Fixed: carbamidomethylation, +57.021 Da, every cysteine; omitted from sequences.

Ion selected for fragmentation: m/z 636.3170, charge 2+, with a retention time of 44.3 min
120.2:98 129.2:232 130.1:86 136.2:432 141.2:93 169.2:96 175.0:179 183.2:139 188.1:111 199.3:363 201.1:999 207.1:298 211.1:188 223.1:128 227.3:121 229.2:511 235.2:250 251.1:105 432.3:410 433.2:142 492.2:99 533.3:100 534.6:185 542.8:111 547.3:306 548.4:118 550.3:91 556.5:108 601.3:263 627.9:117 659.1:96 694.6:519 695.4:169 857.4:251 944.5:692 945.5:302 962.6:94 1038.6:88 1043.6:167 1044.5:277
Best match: EVVSYFDGSLR
Match probability: 99%
Molecular formula: C57H86N14O19
Theoretical neutral mass: 1270.6194 Da
Source protein: DUF6443 domain-containing protein (UN65_10205, A0AAI8CI82)
Order not fixed by the main ion series: E1-V2, G8-L10
Peaks accounted for:
120.2 98 imm(F)
129.2 232 n/a
130.1 86 n/a
136.2 432 imm(Y)
141.2 93 n/a
169.2 96 n/a
175.0 179 y(1)
183.2 139 n/a
188.1 111 n/a
199.3 363 n/a
201.1 999 a(2)
207.1 298 n/a
211.1 188 b(2)-H2O
223.1 128 n/a
227.3 121 n/a
229.2 511 b(2)
235.2 250 n/a
251.1 105 n/a
432.3 410 y(4)
433.2 142 y(4) 13C
492.2 99 n/a
533.3 100 n/a
534.6 185 n/a
542.8 111 n/a
547.3 306 y(5)
548.4 118 y(5) 13C
550.3 91 a(5)
556.5 108 n/a
601.3 263 n/a
627.9 117 n/a
659.1 96 n/a
694.6 519 y(6)
695.4 169 y(6) 13C
857.4 251 y(7)
944.5 692 y(8)
945.5 302 y(8) 13C
962.6 94 n/a
1038.6 88 n/a
1043.6 167 y(9)
1044.5 277 n/a

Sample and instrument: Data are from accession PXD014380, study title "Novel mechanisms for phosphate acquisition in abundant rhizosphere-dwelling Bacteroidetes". Organism: Flavobacterium sp. 316. The sample: strain: DSM2064 (UW101); treatment: phosphate replete; dose: 1.4 mM KH2PO4; medium: Minimal A medium with glucose. Protease: trypsin. Which instrument? Orbitrap Fusion ETD. Fragment masses are of low resolution, good to about 0.5 m/z.